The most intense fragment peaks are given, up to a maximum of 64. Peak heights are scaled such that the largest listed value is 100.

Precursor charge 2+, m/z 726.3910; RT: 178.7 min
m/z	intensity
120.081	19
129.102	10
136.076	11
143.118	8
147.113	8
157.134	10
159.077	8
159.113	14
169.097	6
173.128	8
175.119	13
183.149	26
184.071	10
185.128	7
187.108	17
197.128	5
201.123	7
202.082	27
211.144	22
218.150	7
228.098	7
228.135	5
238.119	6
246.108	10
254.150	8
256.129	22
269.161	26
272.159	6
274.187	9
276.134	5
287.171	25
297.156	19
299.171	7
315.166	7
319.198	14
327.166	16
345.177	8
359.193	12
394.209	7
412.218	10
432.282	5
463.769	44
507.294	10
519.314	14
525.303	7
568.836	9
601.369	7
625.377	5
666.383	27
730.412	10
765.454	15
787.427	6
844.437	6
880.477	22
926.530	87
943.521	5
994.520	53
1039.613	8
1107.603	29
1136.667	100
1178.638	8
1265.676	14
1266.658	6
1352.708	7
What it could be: {"VSSALNDVFSLTAK": 0.99}
Formula: C64H106N16O22
Precursor error: +0.5 ppm
Backbone bonds with an ion: 13 of 13
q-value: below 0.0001
Peak identities: 147.11 = y1 +K, 218.15 = y2 +A, 319.20 = y3 +T, 432.28 = y4 +L, 519.31 = y5 +S, 666.38 = y6 +F, 765.45 = y7 +V, 880.48 = y8 +D, 994.52 = y9 +N, 1107.60 = y10 +L, 1178.64 = y11 +A, 1265.68 = y12 +S, 1352.71 = y13 +S, 187.11 = b2 +VS, 345.18 = b4 +SA, 129.10 = y1-H2O, 201.12 = y2-NH3, 169.10 = b2-H2O, 256.13 = b3-H2O, 327.17 = b4-H2O, 159.11 = a2, 228.10 = internal-SSA-H2O, 246.11 = internal-SSA, 254.15 = internal-SAL-H2O, 272.16 = internal-SAL, 299.17 = internal-ALN, 359.19 = internal-SSAL, 120.08 = Imm-F
Likely also present: GGSLPLPVEVVEVR, charge 2, m/z 725.92; its peaks: 175.12 = y1, 202.08 = b3, 274.19 = y2, 315.17 = b4, 412.22 = b5, 525.30 = b6, 601.37 = y5, 730.41 = y6, 926.53 = y8, 1039.61 = y9, 1136.67 = y10

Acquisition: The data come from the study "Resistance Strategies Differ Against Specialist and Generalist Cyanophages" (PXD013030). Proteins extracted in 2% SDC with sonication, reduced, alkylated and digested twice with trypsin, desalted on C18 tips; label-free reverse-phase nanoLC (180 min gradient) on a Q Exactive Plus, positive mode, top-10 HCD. Conditions of this sample: organism: Synechococcus; treatment: cyanophage infection. Protease used: trypsin. The spectra were recorded with HCD fragmentation.